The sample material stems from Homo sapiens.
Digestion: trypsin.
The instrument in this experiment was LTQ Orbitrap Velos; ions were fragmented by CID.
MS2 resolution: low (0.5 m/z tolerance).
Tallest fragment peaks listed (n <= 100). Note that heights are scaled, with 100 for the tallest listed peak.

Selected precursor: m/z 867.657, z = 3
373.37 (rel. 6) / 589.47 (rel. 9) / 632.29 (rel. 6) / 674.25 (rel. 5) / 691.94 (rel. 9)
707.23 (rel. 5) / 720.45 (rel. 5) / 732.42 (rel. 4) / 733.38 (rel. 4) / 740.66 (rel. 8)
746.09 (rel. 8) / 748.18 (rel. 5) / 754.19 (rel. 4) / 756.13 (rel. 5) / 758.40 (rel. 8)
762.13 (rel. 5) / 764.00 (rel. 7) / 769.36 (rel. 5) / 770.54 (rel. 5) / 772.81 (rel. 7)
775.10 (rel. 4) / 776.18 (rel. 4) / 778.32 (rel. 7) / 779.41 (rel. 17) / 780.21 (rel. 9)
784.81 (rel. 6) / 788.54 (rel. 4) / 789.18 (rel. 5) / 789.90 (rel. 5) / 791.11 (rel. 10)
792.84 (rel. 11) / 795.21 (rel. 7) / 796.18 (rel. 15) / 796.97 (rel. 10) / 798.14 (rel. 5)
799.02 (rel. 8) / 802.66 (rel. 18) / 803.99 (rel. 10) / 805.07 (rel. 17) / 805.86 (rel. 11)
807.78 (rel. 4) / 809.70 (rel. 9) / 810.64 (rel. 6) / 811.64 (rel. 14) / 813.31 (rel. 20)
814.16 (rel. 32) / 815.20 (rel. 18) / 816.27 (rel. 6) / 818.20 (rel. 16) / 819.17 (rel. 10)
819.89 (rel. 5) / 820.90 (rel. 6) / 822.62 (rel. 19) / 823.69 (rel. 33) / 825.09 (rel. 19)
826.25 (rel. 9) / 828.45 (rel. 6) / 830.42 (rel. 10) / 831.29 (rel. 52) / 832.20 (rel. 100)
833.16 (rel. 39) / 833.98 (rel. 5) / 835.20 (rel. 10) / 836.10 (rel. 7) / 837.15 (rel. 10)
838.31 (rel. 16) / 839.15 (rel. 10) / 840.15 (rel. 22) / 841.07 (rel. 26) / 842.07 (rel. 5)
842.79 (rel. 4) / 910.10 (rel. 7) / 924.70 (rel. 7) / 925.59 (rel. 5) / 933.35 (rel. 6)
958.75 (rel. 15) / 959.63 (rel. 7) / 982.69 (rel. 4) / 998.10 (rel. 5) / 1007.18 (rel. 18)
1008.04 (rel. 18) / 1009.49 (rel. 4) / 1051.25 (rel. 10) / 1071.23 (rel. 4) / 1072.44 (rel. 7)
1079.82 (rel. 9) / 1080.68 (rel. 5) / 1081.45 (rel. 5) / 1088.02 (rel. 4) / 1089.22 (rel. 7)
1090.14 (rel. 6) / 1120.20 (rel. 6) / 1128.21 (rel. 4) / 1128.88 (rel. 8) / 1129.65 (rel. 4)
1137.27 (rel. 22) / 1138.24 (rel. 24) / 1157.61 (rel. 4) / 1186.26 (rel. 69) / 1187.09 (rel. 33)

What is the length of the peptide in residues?
23 residues.

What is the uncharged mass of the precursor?
In daltons, 2599.949, from (m/z − 1.00728) × 3.

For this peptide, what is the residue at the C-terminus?
Lysine, K.

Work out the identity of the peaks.
| m/z | ion |
|---|---|
| 707.23 | y5 |
| 740.66 | y12^2 |
| 933.35 | y16^2 |
| 1007.18 | y17^2 +F |
| 1186.26 | y21^2 |
| 791.11 | y21^3 |
| 818.20 | y6-H2O |
| 982.69 | b19-H3PO4^2 |
| 835.20 | precursor-H3PO4^3 |
| 819.17 | y6-H2O iso1 |

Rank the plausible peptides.
TEDGGEFEEGASENNAKES(ph)S(ph)PEK, probability 0.85 or TEDGGEFEEGAS(ph)ENNAKESS(ph)PEK, probability 0.10
Positional isomers that this scan does not fully resolve.

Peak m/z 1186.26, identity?
m/z 1186.26 is assigned as y21^2, that is, the last 21 residues (DGGEFEEGASENNAKESSPEK), charge 2+.

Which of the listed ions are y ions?
y5, y12, y16, y17 and y21.

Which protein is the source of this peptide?
17S U2 SnRNP complex component HTATSF1 (HTATSF1, O43719), residues 434 to 456.